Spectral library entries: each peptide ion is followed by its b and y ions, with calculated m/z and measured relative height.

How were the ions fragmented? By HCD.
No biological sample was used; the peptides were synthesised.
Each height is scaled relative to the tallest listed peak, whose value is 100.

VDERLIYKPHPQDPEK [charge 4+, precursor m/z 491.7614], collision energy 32
147.113 : 39 [y1]
187.108 : 10 [y3 2+]
215.103 : 16 [b2]
276.155 : 6 [y2]
357.177 : 41 [y6 2+]
373.208 : 81 [y3]
474.233 : 19 [y8 2+]
488.235 : 7 [y4]
500.246 : 4 [b4]
509.290 : 3 [b8 2+]
531.279 : 36 [b13 3+]
538.280 : 5 [y9 2+]
563.630 : 4 [b14 3+]
583.981 : 30 [y14 3+]
613.330 : 12 [b5]
616.294 : 10 [y5]
619.812 : 8 [y10 2+]
622.323 : 100 [y15 3+]
626.346 : 48 [b10 2+]
713.346 : 22 [y6]
726.414 : 6 [b6]
796.415 : 11 [b13 2+]
947.458 : 6 [y8]

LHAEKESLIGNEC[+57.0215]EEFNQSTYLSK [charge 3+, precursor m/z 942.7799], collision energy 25
147.113 : 10 [y1]
234.145 : 39 [y2]
251.150 : 48 [b2]
322.187 : 11 [b3]
347.229 : 20 [y3]
510.292 : 16 [y4]
511.287 : 14 [b9 2+]
611.340 : 15 [y5]
661.341 : 38 [b12 2+]
698.372 : 38 [y6]
741.356 : 45 [b13 2+]
753.332 : 12 [y12 2+]
805.878 : 51 [b14 2+]
826.430 : 13 [y7]
870.399 : 70 [b15 2+]
903.386 : 21 [y15 2+]
908.484 : 36 [b8]
940.473 : 60 [y8]
943.933 : 39 [b16 2+]
959.928 : 16 [y16 2+]
1000.955 : 17 [b17 2+]
1021.568 : 53 [b9]
1064.984 : 19 [b18 2+]
1087.542 : 58 [y9]
1159.024 : 12 [b20 2+]
1216.584 : 54 [y10]
1240.555 : 19 [b21 2+]
1288.595 : 100 [y22 2+]
1297.097 : 40 [b22 2+]
1321.675 : 16 [b12]
1345.627 : 36 [y11]
1505.658 : 19 [y12]

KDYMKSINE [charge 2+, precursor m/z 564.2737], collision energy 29
148.060 : 40 [y1]
244.129 : 41 [b2]
262.103 : 100 [y2]
375.187 : 8 [y3]
377.184 : 2 [b6 2+]
407.193 : 19 [b3]
433.726 : 7 [b7 2+]
462.219 : 13 [y4]
490.747 : 20 [b8 2+]
538.233 : 41 [b4]
590.314 : 33 [y5]
666.328 : 25 [b5]
721.355 : 25 [y6]
753.360 : 8 [b6]
866.444 : 26 [b7]
884.418 : 40 [y7]
980.487 : 8 [b8]
999.445 : 56 [y8]

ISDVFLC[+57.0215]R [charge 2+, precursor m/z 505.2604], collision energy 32
175.119 : 10 [y1]
201.123 : 24 [b2]
316.150 : 29 [b3]
335.150 : 11 [y2]
347.689 : 1 [y5 2+]
415.219 : 2 [b4]
448.234 : 25 [y3]
562.287 : 1 [b5]
595.302 : 78 [y4]
694.370 : 45 [y5]
809.397 : 75 [y6]
896.429 : 100 [y7]

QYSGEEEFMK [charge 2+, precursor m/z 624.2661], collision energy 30
147.113 : 47 [y1]
278.153 : 27 [y2]
292.129 : 36 [b2]
379.161 : 24 [b3]
425.222 : 25 [y3]
478.705 : 5 [y8 2+]
554.264 : 25 [y4]
683.307 : 43 [y5]
812.349 : 16 [y6]
869.371 : 49 [y7]
956.403 : 100 [y8]
1119.466 : 12 [y9]

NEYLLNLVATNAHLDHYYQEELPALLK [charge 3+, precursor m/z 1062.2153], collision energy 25
147.113 : 3 [y1]
244.093 : 51 [b2]
260.197 : 5 [y2]
373.281 : 3 [y3]
407.156 : 100 [b3]
444.318 : 1 [y4]
520.240 : 54 [b4]
541.371 : 20 [y5]
633.324 : 21 [b5]
654.455 : 5 [y6]
747.367 : 10 [b6]
752.396 : 3 [y12 2+]
783.497 : 2 [y7]
809.909 : 2 [y13 2+]
860.451 : 17 [b7]
866.451 : 2 [y14 2+]
909.960 : 2 [b16 2+]
912.540 : 2 [y8]
934.981 : 5 [y15 2+]
959.520 : 6 [b8]
970.499 : 4 [y16 2+]
991.492 : 1 [b17 2+]
1027.521 : 10 [y17 2+]
1030.557 : 2 [b9]
1040.599 : 3 [y9]
1073.024 : 2 [b18 2+]
1078.045 : 18 [y18 2+]
1113.563 : 48 [y19 2+]
1131.604 : 1 [b10]
1137.053 : 1 [b19 2+]
1163.097 : 46 [y20 2+]
1201.574 : 1 [b20 2+]
1203.662 : 5 [y10]
1219.639 : 20 [y21 2+]
1266.095 : 1 [b21 2+]
1276.661 : 43 [y22 2+]
1316.684 : 1 [b12]
1322.638 : 2 [b22 2+]
1333.203 : 32 [y23 2+]
1366.725 : 2 [y11]
1389.745 : 14 [y24 2+]
1406.682 : 1 [b24 2+]
1453.743 : 1 [b13]
1463.224 : 2 [b25 2+]
1471.276 : 8 [y25 2+]
1503.784 : 2 [y12]
1618.811 : 1 [y13]

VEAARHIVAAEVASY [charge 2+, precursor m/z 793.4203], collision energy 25
182.081 : 4 [y1]
229.118 : 2 [b2]
269.113 : 10 [y2]
300.155 : 3 [b3]
340.150 : 4 [y3]
371.193 : 4 [b4]
389.222 : 2 [b7 2+]
438.756 : 4 [b8 2+]
439.219 : 2 [y4]
474.275 : 9 [b9 2+]
509.793 : 16 [b10 2+]
527.294 : 1 [b5]
568.261 : 2 [y5]
574.315 : 100 [b11 2+]
623.849 : 67 [b12 2+]
639.298 : 1 [y6]
643.846 : 1 [y12 2+]
659.367 : 53 [b13 2+]
664.353 : 2 [b6]
679.365 : 2 [y13 2+]
702.883 : 24 [b14 2+]
710.336 : 2 [y7]
743.886 : 1 [y14 2+]
777.437 : 7 [b7]
809.404 : 1 [y8]
876.505 : 11 [b8]
922.488 : 1 [y9]
947.542 : 6 [b9]
1018.579 : 6 [b10]
1059.547 : 1 [y10]
1147.622 : 8 [b11]
1215.648 : 1 [y11]
1246.690 : 4 [b12]
1286.685 : 1 [y12]
1317.727 : 3 [b13]
1357.722 : 1 [y13]